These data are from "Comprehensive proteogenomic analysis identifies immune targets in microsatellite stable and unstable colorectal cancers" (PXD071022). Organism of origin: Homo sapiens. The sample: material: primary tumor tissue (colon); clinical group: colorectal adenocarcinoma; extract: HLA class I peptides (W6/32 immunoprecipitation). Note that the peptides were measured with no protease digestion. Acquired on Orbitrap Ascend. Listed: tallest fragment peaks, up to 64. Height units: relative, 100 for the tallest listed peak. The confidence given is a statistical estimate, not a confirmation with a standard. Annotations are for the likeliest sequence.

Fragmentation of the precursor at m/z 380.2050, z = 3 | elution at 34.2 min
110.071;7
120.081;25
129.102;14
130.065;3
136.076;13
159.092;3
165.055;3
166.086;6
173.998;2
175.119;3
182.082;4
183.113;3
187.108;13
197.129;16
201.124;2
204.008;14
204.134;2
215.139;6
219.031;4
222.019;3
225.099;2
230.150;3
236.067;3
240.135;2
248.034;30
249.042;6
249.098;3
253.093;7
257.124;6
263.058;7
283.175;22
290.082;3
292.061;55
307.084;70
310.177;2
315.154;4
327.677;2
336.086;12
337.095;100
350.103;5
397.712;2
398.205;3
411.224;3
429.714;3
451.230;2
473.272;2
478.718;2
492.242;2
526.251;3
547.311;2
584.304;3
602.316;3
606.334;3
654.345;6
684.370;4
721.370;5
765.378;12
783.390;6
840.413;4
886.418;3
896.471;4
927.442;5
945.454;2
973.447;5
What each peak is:
136.08	imm(Y)
182.08	y1+
215.14	a2+
310.18	y2+
327.68	y5++
411.22	y3+
526.25	y4+
654.35	y5+
765.38	y6-H2O+
783.39	y6+
896.47	y7+
Candidates:
1) EIIEKDTKY 90%
Modified residues: none; Theoretical neutral mass: 1137.5918 Da; Backbone bonds with an ion: 7 of 8; Source protein: Nuclear envelope integral membrane protein 1 (NEMP1, O14524)